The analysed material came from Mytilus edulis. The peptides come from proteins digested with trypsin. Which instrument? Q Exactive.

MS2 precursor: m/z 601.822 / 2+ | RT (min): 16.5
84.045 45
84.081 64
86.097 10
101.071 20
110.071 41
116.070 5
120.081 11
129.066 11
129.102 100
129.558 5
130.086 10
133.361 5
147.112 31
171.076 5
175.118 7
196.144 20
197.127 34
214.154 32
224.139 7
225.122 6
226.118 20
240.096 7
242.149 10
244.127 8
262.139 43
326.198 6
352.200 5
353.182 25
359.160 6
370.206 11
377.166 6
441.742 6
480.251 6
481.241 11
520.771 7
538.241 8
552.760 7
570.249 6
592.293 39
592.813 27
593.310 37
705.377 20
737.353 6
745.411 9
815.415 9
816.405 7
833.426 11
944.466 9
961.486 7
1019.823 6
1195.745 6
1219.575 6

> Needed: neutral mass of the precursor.
It comes to 1201.629 Da, via (m/z − 1.00728) × 2.

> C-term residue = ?
Lysine, written K.

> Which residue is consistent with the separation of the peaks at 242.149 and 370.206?
For a gap of 128.057, the match is glutamine (Q), with residue mass 128.059.

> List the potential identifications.
QLQQISKDDK
Probability: 99%

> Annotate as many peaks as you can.
147.112 -> y1, 262.139 -> y2, 377.166 -> y3, 592.293 -> y5, 705.377 -> y6, 833.426 -> y7, 961.486 -> y8, 242.149 -> b2, 370.206 -> b3, 129.102 -> y1-18, 130.086 -> y1-17, 244.127 -> y2-18, 359.160 -> y3-18, 815.415 -> y7-18, 816.405 -> y7-17, 944.466 -> y8-17, 224.139 -> b2-18, 225.122 -> b2-17, 352.200 -> b3-18, 353.182 -> b3-17, 480.251 -> b4-18, 481.241 -> b4-17, 101.071 -> a1, 214.154 -> a2, 592.813 -> parent-18(2+), 593.310 -> parent-17(2+), 84.045 -> immonium Q-17, 84.081 -> immonium K-17, 86.097 -> immonium L/I

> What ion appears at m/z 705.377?
Ion y6 is the peak at m/z 705.377: the last 6 residues (ISKDDK), charge 1+.

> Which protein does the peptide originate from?
Ufm1-specific protease 2 (MEDL_55837, A0A8S3UD21), residues 14 to 23; it is shared, with other genes numbering 1.

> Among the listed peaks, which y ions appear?
y1, y2, y3, y5, y6, y7 and y8.